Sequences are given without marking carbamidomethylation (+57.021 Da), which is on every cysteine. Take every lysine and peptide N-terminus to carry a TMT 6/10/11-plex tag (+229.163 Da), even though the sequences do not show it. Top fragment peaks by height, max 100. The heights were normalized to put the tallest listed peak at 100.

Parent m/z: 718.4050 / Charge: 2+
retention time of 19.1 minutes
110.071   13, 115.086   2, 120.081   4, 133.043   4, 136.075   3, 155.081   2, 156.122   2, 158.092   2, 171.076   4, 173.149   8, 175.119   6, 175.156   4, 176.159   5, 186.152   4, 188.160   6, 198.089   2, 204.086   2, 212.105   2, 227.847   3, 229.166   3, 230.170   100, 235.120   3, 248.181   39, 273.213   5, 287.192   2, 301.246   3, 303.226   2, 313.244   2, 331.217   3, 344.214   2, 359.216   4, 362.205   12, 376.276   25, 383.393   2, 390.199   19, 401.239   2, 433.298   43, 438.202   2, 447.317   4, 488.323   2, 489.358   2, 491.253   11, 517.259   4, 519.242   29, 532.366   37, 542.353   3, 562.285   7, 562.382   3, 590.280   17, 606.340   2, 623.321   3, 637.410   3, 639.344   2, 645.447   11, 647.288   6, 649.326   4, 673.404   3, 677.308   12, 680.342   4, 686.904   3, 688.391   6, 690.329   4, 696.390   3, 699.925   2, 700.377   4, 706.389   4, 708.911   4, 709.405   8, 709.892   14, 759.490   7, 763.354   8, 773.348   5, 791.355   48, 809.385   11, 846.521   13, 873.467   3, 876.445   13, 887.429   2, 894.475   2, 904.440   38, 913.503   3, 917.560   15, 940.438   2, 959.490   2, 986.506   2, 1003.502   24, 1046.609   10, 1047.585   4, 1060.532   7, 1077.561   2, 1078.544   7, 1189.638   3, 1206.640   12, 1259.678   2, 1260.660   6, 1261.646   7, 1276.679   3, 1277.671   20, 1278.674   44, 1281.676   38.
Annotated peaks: 133.043 -> imm. C(cam), 230.170 -> intact tag, 362.205 -> a1, 376.276 -> y1, 390.199 -> b1, 433.298 -> y2, 491.253 -> a2, 519.242 -> b2, 532.366 -> y3, 562.285 -> a3, 590.280 -> b3, 645.447 -> y4, 677.308 -> b4, 709.405 -> prec-H2O²⁺, 709.892 -> prec-NH3²⁺, 759.490 -> y5, 763.354 -> a5, 773.348 -> b5-H2O, 791.355 -> b5, 846.521 -> y6, 876.445 -> a6, 904.440 -> b6, 917.560 -> y7, 1003.502 -> b7, 1046.609 -> y8, 1060.532 -> b8
Call: CEASNIVGK
Probability: 99%
Molecular formula: C55[13C]8H108N14[15N]2O19S | Theoretical neutral mass: 1434.7906 Da | Precursor error: +3.3 ppm | Intensity explained: 58% | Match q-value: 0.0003 | From protein: Cell adhesion molecule 1 (CADM1, Q9BY67) | Residues: 313-321 | Taxon: Homo sapiens | Order not fixed by the main ion series: none

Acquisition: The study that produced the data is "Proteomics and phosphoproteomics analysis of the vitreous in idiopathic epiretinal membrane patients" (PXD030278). The biological material was derived from Homo sapiens. Experimental condition: material: vitreous humor. The digest was prepared with trypsin. Acquisition details: instrument Orbitrap Exploris 480, fragmentation HCD.